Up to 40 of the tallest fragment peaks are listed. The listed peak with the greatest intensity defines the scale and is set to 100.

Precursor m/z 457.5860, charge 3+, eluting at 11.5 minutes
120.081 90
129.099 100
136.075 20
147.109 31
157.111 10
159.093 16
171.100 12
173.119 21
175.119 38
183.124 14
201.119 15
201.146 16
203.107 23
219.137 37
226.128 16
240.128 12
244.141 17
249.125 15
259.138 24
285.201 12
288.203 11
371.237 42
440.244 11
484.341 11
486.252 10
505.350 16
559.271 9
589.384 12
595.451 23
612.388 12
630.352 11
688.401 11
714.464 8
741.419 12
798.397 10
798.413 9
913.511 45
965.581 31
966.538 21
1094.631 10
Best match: FEKPQEQLPVR (99%)
PTMs: none
Chemical formula: C62H99N17O18
Share of listed intensity explained: 30%
Bond coverage: 6 of 10
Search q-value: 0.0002
Observed mass: 1369.736 Da
Termini: one end was not made by the enzyme
Peaks accounted for: 175.119 y1; 371.237 y3; 612.388 y5; 741.419 y6; 966.538 y8; 1094.631 y9; 203.107 b3²⁺; 249.125 a2; 120.081 imm(F)

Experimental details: Protein digestion was performed with trypsin.